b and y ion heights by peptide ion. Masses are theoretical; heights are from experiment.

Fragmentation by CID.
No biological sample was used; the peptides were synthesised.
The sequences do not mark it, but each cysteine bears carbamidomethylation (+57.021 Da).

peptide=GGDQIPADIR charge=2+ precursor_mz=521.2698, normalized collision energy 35
[175.119,1%] y1
[230.077,3%] b3
[286.164,1%] y5++
[288.203,6%] y2
[358.136,4%] b4
[403.230,1%] y3
[406.735,2%] y7++
[464.248,1%] y8++
[471.220,47%] b5
[474.267,1%] y4
[492.759,1%] y9++
[568.273,1%] b6
[571.320,100%] y5
[639.310,1%] b7
[684.404,9%] y6
[754.337,4%] b8
[812.462,1%] y7
[867.421,1%] b9
[927.489,1%] y8
[984.511,1%] y9

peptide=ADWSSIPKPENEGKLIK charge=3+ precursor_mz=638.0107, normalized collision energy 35
[187.071,1%] b2
[187.144,1%] y3++
[251.192,1%] y4++
[260.197,1%] y2
[344.224,1%] y6++
[373.151,5%] b3
[373.281,5%] y3
[401.245,3%] y7++
[443.227,1%] b8++
[460.183,7%] b4
[501.376,1%] y4
[514.293,7%] y9++
[547.215,3%] b5
[556.275,2%] b10++
[558.397,2%] y5
[578.340,3%] y10++
[613.296,3%] b11++
[626.867,100%] y11++
[660.299,7%] b6
[677.817,1%] b12++
[683.409,26%] y12++
[687.440,1%] y6
[706.328,1%] b13++
[726.925,71%] y13++
[757.352,1%] b7
[770.441,72%] y14++
[801.483,2%] y7
[863.480,31%] y15++
[883.460,5%] b16++
[885.446,1%] b8
[920.994,3%] y16++
[930.525,1%] y8
[1027.578,4%] y9
[1111.542,1%] b10
[1252.726,1%] y11
[1354.627,1%] b12

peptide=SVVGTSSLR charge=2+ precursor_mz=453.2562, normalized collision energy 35
[175.119,1%] y1
[187.108,29%] b2
[286.176,15%] b3
[288.203,1%] y2
[343.198,4%] b4
[360.206,32%] y7++
[375.235,5%] y3
[409.740,1%] y8++
[444.245,100%] b5
[462.267,8%] y4
[531.277,1%] b6
[563.315,7%] y5
[618.309,1%] b7
[620.336,36%] y6
[719.405,72%] y7
[731.393,1%] b8

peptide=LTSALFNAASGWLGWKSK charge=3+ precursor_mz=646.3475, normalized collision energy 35
[215.139,4%] b2
[234.145,1%] y2
[302.171,1%] b3
[303.174,1%] y5++
[362.240,1%] y3
[373.208,1%] b4
[452.756,1%] y7++
[481.266,1%] y8++
[486.292,2%] b5
[524.782,1%] y9++
[548.319,1%] y4
[560.301,1%] y10++
[595.819,1%] y11++
[605.341,1%] y5
[633.361,1%] b6
[652.841,1%] y12++
[718.425,1%] y6
[726.375,24%] y13++
[747.404,1%] b7
[782.917,15%] y14++
[818.436,9%] y15++
[818.441,9%] b8
[852.449,1%] b16++
[861.952,100%] y16++
[889.478,1%] b9
[895.965,1%] b17++
[904.504,1%] y7
[912.476,11%] y17++
[961.525,1%] y8
[976.510,1%] b10
[1033.531,1%] b11
[1048.557,1%] y9
[1119.595,1%] y10
[1190.632,1%] y11
[1304.675,1%] y12
[1564.827,1%] y14

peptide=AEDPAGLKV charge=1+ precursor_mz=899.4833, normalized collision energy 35
[316.114,1%] b3
[359.265,1%] y3
[413.167,1%] b4
[416.287,4%] y4
[484.204,1%] b5
[487.324,1%] y5
[541.225,4%] b6
[584.377,100%] y6
[654.309,57%] b7
[699.404,17%] y7
[782.404,2%] b8
[828.446,1%] y8

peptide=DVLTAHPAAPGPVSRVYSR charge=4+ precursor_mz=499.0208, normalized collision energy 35
[175.119,1%] y1
[213.111,1%] y3++
[215.103,18%] b2
[227.466,1%] y5+++
[256.477,1%] y6+++
[262.151,1%] y2
[262.645,1%] y4++
[289.500,1%] y7+++
[319.169,1%] b6++
[321.851,1%] y8+++
[328.187,3%] b3
[340.696,1%] y5++
[367.695,1%] b7++
[373.209,4%] y10+++
[384.212,1%] y6++
[396.888,1%] y11+++
[403.214,1%] b8++
[420.567,1%] y12+++
[425.214,1%] y3
[429.234,3%] b4
[433.746,1%] y7++
[438.732,1%] b9++
[482.272,2%] y8++
[490.600,1%] b15+++
[498.604,1%] y14+++
[500.271,1%] b5
[510.783,1%] y9++
[515.769,1%] b11++
[524.283,1%] y4
[577.977,1%] b17+++
[593.660,100%] y17+++
[626.683,1%] y18+++
[630.346,2%] y12++
[637.330,1%] b6
[657.346,1%] b14++
[678.873,9%] y13++
[680.384,2%] y5
[734.383,1%] b7
[735.397,1%] b15++
[747.402,1%] y14++
[767.416,1%] y6
[805.420,1%] b8
[833.445,1%] y16++
[866.462,1%] b17++
[866.484,1%] y7
[876.457,1%] b9
[889.987,1%] y17++
[939.521,1%] y18++
[963.537,1%] y8
[973.510,1%] b10
[1030.532,1%] b11
[1117.611,1%] y10
[1127.584,1%] b12
[1226.653,1%] b13
[1356.738,1%] y13
[1469.786,1%] b15

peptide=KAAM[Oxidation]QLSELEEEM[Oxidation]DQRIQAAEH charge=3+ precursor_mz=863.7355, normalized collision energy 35
[271.176,1%] b3
[285.119,4%] y2
[330.181,1%] b6++
[334.672,1%] y6++
[356.156,5%] y3
[412.722,2%] y7++
[418.212,1%] b4
[427.194,8%] y4
[438.218,1%] b8++
[476.752,25%] y8++
[534.265,2%] y9++
[546.270,1%] b5
[555.252,4%] y5
[559.282,1%] b10++
[607.783,3%] y10++
[623.803,1%] b11++
[659.354,5%] b6
[668.336,7%] y6
[672.304,4%] y11++
[688.324,1%] b12++
[736.825,3%] y12++
[746.387,2%] b7
[761.842,2%] b13++
[801.347,4%] y13++
[819.355,3%] b14++
[824.437,4%] y7
[875.429,3%] b8
[883.385,2%] b15++
[922.410,4%] y15++
[952.496,9%] y8
[961.435,11%] b16++
[965.926,20%] y16++
[988.513,6%] b9
[1017.977,18%] b17++
[1022.468,11%] y17++
[1067.523,3%] y9
[1082.006,23%] b18++
[1086.497,10%] y18++
[1117.525,24%] b19++
[1117.556,24%] b10
[1153.044,38%] b20++
[1160.015,3%] y19++
[1195.534,8%] y20++
[1214.558,2%] y10
[1217.565,100%] b21++
[1231.052,22%] y21++
[1246.598,5%] b11
[1343.601,1%] y11
[1375.641,3%] b12
[1472.643,1%] y12
[1522.676,1%] b13
[1601.686,1%] y13
[1637.703,8%] b14
[1714.770,1%] y14
[1765.762,1%] b15
[1843.813,1%] y15
[1930.845,1%] y16

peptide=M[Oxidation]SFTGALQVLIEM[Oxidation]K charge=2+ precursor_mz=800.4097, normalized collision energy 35
[235.075,7%] b2
[294.148,21%] y2
[382.143,23%] b3
[423.191,68%] y3
[483.191,25%] b4
[495.289,9%] y8++
[536.275,100%] y4
[540.212,41%] b5
[559.318,20%] y10++
[611.249,34%] b6
[649.359,75%] y5
[683.376,36%] y12++
[724.333,32%] b7
[726.892,44%] y13++
[748.427,84%] y6
[852.392,21%] b8
[876.486,66%] y7
[951.460,49%] b9
[989.570,58%] y8
[1060.607,33%] y9
[1064.544,50%] b10
[1117.629,49%] y10
[1177.629,71%] b11
[1218.676,66%] y11
[1306.671,9%] b12
[1365.745,9%] y12
[1452.777,5%] y13
[1453.707,21%] b13

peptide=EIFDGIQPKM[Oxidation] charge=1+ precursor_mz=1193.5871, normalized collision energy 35
[390.202,1%] b3
[391.201,53%] y3
[505.229,3%] b4
[519.260,10%] y4
[562.251,7%] b5
[632.344,2%] y5
[675.335,31%] b6
[689.365,100%] y6
[803.393,60%] b7
[804.392,15%] y7
[900.446,4%] b8
[951.460,19%] y8
[1028.541,17%] b9
[1064.544,10%] y9

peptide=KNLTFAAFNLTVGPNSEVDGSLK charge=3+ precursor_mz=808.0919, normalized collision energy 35
[243.145,1%] b2
[260.142,1%] y5++
[260.197,1%] y2
[338.195,1%] b6++
[347.229,1%] y3
[356.229,2%] b3
[373.713,2%] b7++
[374.198,1%] y7++
[404.250,5%] y4
[447.248,1%] b8++
[457.277,5%] b4
[504.269,1%] b9++
[519.277,5%] y5
[523.262,31%] y10++
[551.772,36%] y11++
[601.307,32%] y12++
[604.345,15%] b5
[611.335,9%] b11++
[618.346,10%] y6
[651.830,64%] y13++
[660.869,15%] b12++
[675.382,12%] b6
[689.380,26%] b13++
[708.372,6%] y14++
[737.906,6%] b14++
[746.420,13%] b7
[747.388,7%] y7
[834.420,16%] y8
[838.928,9%] y16++
[893.488,5%] b8
[902.965,4%] b17++
[948.463,9%] y9
[952.499,8%] b18++
[983.499,3%] y19++
[1007.531,8%] b9
[1010.013,4%] b19++
[1034.023,4%] y20++
[1038.523,4%] b20++
[1045.516,51%] y10
[1082.039,6%] b21++
[1090.565,9%] y21++
[1102.537,100%] y11
[1120.615,8%] b10
[1147.587,37%] y22++
[1201.606,14%] y12
[1221.663,10%] b11
[1302.654,7%] y13
[1320.731,19%] b12
[1377.753,7%] b13
[1474.805,1%] b14
[1529.781,1%] y15

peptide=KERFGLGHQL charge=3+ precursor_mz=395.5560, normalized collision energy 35
[132.102,4%] y1
[199.113,1%] y3++
[207.627,1%] b3++
[258.145,1%] b2
[260.160,19%] y2
[281.161,1%] b4++
[284.166,1%] y5++
[309.672,38%] b5++
[312.677,1%] y6++
[366.214,2%] b6++
[386.211,4%] y7++
[397.219,1%] y3
[414.246,1%] b3
[528.783,100%] y9++
[561.314,1%] b4
[567.325,2%] y5
[618.336,1%] b5
[624.346,2%] y6
[731.420,1%] b6
[771.415,7%] y7
[788.441,1%] b7
[925.500,1%] b8
[927.516,1%] y8

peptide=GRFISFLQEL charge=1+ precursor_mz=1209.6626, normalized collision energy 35
[361.198,2%] b3
[389.203,1%] y3
[474.282,1%] b4
[502.287,1%] y4
[561.314,6%] b5
[649.356,1%] y5
[708.383,10%] b6
[736.388,3%] y6
[821.467,9%] b7
[849.472,1%] y7
[949.525,23%] b8
[1078.568,100%] b9
[1152.641,5%] y9

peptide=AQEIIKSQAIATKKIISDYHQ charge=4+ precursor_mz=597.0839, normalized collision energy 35
[200.103,18%] b2
[224.103,1%] y3++
[284.135,2%] y2
[329.146,9%] b3
[342.208,1%] b6++
[377.877,1%] y9+++
[381.674,1%] y6++
[385.724,1%] b7++
[435.238,2%] y11+++
[442.230,6%] b4
[447.199,25%] y3
[449.753,2%] b8++
[461.605,1%] b13+++
[472.933,6%] y12+++
[485.272,3%] b9++
[496.612,4%] y13+++
[502.264,7%] y8++
[504.303,1%] b14+++
[539.298,2%] y14+++
[541.814,4%] b10++
[541.998,4%] b15+++
[555.314,5%] b5
[562.226,7%] y4
[566.311,2%] y9++
[568.309,10%] y15+++
[577.332,5%] b11++
[579.693,19%] b16+++
[608.703,1%] b17+++
[611.007,15%] y16+++
[616.835,8%] y10++
[647.046,31%] b18+++
[648.702,68%] y17+++
[649.258,68%] y5
[652.354,28%] y11++
[683.409,1%] b6
[686.397,100%] y18+++
[691.904,3%] b13++
[701.400,2%] b19+++
[708.896,8%] y12++
[744.414,15%] y13++
[747.086,52%] b20+++
[755.951,4%] b14++
[762.342,8%] y6
[770.441,2%] b7
[772.097,7%] y20+++
[808.444,1%] y14++
[812.493,4%] b15++
[851.960,11%] y15++
[869.035,1%] b16++
[875.426,4%] y7
[898.499,2%] b8
[912.551,1%] b17++
[916.007,6%] y16++
[969.536,6%] b9
[1003.521,3%] y8
[1051.596,1%] b19++
[1082.620,1%] b10
[1093.613,1%] y19++
[1157.642,1%] y20++
[1254.705,1%] b12